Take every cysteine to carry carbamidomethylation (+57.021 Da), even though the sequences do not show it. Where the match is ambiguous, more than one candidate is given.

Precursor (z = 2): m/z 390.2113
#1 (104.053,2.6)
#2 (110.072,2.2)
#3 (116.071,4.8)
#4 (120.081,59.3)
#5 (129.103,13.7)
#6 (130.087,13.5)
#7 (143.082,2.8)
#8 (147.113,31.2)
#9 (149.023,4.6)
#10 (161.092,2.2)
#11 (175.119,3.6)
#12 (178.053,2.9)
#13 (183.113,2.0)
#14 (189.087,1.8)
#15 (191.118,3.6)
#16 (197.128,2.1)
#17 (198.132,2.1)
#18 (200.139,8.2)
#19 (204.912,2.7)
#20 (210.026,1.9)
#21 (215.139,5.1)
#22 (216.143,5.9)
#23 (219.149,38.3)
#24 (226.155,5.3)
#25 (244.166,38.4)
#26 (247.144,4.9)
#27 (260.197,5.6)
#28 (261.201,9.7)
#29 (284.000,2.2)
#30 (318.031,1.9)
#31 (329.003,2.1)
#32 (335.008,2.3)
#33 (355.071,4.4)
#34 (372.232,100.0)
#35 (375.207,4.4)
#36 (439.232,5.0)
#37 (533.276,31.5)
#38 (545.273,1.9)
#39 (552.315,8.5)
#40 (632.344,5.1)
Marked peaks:
- y1 +K, 147.11
- y2 +P, 244.17
- y3 +M, 375.21
- y5 +SA, 533.28
- y6 +V, 632.34
- b2 +FV, 247.14
- y1-18, 129.10
- y1-17, 130.09
- y2-18, 226.16
- a2, 219.15
- imm. M, 104.05
- imm. F, 120.08
Suggested sequence: FVSAMPK
Confidence in the match: confident
Next best: none in contention
Chemical formula: C36H58N8O9S; Theoretical neutral mass: 778.4047 Da; Mass error: +4.2 ppm; Explained intensity: 55%; Cleavages seen: 5 of 6; Protein: GTPase-activating protein and VPS9 domain-containing protein 1 (GAPVD1, Q14C86); Taxon: Homo sapiens; Order not shown by the fragments: S3-A4

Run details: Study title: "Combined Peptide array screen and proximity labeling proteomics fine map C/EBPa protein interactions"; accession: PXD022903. The sample originates from Homo sapiens. Sample details: strain: NB4; material: cells; genotype: BirA* ligase only (control); extract: neutravidin pulldown of biotinylated proteins; method: BioID, label-free DDA, Q Exactive HF-X. Protease used: trypsin. Method used for fragmentation: HCD.